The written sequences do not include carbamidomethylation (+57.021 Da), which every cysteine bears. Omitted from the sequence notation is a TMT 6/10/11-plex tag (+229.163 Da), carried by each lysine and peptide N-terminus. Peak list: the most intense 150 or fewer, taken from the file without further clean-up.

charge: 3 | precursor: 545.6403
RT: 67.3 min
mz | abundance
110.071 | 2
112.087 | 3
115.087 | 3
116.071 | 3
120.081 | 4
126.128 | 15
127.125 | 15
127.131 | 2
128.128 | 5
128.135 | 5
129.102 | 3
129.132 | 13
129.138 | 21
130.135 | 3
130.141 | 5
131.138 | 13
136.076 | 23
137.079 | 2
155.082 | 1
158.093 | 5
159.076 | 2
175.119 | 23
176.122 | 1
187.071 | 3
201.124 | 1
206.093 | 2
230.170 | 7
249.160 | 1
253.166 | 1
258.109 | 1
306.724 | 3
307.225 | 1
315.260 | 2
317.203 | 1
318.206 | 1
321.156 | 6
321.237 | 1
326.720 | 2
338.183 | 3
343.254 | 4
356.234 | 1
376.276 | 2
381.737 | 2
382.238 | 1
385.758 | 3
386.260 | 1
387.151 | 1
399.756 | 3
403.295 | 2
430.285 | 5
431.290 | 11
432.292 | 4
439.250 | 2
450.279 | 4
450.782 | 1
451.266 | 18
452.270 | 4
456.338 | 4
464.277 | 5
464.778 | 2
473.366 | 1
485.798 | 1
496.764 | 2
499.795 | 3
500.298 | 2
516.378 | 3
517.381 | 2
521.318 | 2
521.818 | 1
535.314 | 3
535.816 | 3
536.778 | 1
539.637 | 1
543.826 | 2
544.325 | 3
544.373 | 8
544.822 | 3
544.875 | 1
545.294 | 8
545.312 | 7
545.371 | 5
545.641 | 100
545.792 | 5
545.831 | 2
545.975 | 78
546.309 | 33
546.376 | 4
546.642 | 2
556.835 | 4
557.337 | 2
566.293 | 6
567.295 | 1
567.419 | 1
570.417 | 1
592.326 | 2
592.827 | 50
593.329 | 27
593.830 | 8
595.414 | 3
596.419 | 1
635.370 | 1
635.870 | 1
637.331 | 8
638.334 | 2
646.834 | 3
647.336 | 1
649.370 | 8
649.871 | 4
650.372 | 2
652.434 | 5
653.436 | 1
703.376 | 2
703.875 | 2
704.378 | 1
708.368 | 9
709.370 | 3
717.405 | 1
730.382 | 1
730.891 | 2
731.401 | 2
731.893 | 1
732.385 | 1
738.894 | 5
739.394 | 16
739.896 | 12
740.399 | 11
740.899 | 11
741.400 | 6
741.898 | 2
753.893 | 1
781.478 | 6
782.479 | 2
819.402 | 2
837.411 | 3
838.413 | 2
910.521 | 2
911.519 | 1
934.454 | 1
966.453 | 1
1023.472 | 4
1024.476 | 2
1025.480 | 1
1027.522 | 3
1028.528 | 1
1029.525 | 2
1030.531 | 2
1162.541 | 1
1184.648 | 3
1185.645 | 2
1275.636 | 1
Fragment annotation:
y1+ +R	175.119
y2+ +Y	338.183
y3+ +L	451.266
y4+ +D	566.293
y5+ +A	637.331
y6+ +A	708.368
y7+ +E	837.411
y8+ +E	966.453
y9+ +G	1023.472
y11++ +LR	646.834
b1+ +L	343.254
b2+ +L	456.338
b3++ +R	306.724
b5++ +GE	399.756
b6++ +E	464.277
b7++ +A	499.795
b8++ +A	535.314
b9+ +D	1184.648
b9++	592.827
b10++ +L	649.370
y1-NH3+	158.093
y2-NH3+	321.156
y7-H2O+	819.402
y10-NH3+	1162.541
y11-NH3+	1275.636
b3-NH3+	595.414
b4-NH3+	652.434
b4-NH3++	326.720
b5-NH3+	781.478
b6-NH3+	910.521
a1+	315.260
precursor-H2O+++	539.637
precursor+++	545.641
int(GE-CO)	159.076
int(GE)	187.071
int(AAD)	258.109
int(GEEA)	387.151
immonium R-NH3	112.087
immonium Y	136.076
whole tag	230.170
reporter ion	126.128
reporter ion	127.125
reporter ion	127.131
reporter ion	128.128
reporter ion	128.135
reporter ion	129.132
reporter ion	129.138
reporter ion	130.135
reporter ion	130.141
reporter ion	131.138
immonium Y 13C	137.079
y1+ 13C	176.122
b3++ 13C	307.225
y3+ 13C	452.270
b6++ 13C	464.778
b7++ 13C	500.298
b8++ 13C	535.816
precursor+++ 13C	545.975
precursor+++ 13C2	546.309
precursor+++ 13C3	546.642
y4+ 13C	567.295
b9++ 13C	593.329
b9++ 13C2	593.830
b3-NH3+ 13C	596.419
y5+ 13C	638.334
y11++ 13C	647.336
b10++ 13C	649.871
b10++ 13C2	650.372
b4-NH3+ 13C	653.436
y6+ 13C	709.370
b5-NH3+ 13C	782.479
y7+ 13C	838.413
b6-NH3+ 13C	911.519
y9+ 13C	1024.476
y9+ 13C2	1025.480
b9+ 13C	1185.645
Suggested sequence: LLRGEEAADLYR
Probability correct: 99%
Calculated monoisotopic mass: 1633.8991 Da | Mass error: +0.0 ppm | Bond coverage: 11 of 11 | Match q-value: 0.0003 | Protein: Nuclease SbcCD subunit D (Synpcc7942_1252, Q31NT7) | Residues: 403-414 | Organism: Synechococcus elongatus | Measured neutral mass: 1633.899 Da | Order not fixed by the main ion series: none

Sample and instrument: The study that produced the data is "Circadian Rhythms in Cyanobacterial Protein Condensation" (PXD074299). The sample originates from Synechococcus elongatus PCC 7942 = FACHB-805. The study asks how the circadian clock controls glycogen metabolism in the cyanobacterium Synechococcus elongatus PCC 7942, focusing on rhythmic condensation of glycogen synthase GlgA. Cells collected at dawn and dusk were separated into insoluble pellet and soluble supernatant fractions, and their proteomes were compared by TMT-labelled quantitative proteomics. Conditions of this sample: strain: PCC 7942; time: dawn; extract: insoluble pellet fraction. Proteins were proteolysed with trypsin. Fragmentation was carried out by HCD, with Orbitrap Fusion Lumos as the instrument.